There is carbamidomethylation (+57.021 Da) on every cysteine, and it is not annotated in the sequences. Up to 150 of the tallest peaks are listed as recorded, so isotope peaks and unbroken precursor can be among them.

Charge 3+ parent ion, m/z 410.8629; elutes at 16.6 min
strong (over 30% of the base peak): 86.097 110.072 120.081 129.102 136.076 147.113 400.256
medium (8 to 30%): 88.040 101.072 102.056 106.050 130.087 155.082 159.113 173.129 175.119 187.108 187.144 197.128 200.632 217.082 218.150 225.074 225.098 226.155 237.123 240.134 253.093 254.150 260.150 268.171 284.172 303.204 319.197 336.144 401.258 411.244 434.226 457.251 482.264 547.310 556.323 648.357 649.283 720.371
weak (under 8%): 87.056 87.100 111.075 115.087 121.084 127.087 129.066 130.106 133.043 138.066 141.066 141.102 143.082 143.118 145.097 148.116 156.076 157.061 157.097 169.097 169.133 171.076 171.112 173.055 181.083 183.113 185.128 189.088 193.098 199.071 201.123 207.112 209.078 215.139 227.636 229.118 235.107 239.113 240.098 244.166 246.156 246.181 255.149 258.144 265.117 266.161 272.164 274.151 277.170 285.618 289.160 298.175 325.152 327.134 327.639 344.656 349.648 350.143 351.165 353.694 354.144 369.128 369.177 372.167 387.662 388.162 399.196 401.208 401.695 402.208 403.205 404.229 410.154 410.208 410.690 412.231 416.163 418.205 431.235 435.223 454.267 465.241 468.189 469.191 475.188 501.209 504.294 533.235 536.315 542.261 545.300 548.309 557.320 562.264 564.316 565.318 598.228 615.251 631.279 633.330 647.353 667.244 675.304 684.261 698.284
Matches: {"FSHENTDPGVK": "99%"}
Mods: none; Monoisotopic mass: 1229.5677 Da; Share of listed intensity explained: 37%; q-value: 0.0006; From protein: Uncharacterized protein (GL50803_0016504, A8BA54); Taxon: Giardia intestinalis; Measured neutral mass: 1229.567 Da
Identified fragments: 147.113: y1 | 246.181: y2 | 303.204: y3 | 400.256: y4 | 200.632: y4^2+ | 258.144: y5^2+ | 542.261: y10^2+ | 235.107: b2 | 372.167: b3 | 501.209: b4 | 615.251: b5 | 416.163: b7^2+ | 129.102: y1-H2O | 130.087: y1-NH3 | 598.228: b5-NH3 | 698.284: b6-H2O | 349.648: b6-H2O^2+ | 350.143: b6-NH3^2+ | 207.112: a2 | 254.150: PGV internal | 369.177: DPGV internal | 87.056: immonium N | 88.040: immonium D | 102.056: immonium E | 110.072: immonium H | 120.081: immonium F | 111.075: immonium H M+1 | 121.084: immonium F M+1 | 130.106: y1-H2O M+1 | 148.116: y1 M+1 | 401.258: y4 M+1

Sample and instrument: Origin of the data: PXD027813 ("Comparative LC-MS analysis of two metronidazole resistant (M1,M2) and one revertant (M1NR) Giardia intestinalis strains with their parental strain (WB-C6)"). The sample material stems from Giardia lamblia ATCC 50803. Conditions of this sample: material: trophozoite cells; medium: TYI-S-33; strain: WB-C6; genotype: parental, metronidazole sensitive. Digestion of the proteins employed trypsin. For these measurements the instrument was Q Exactive Plus and fragmentation was done by HCD.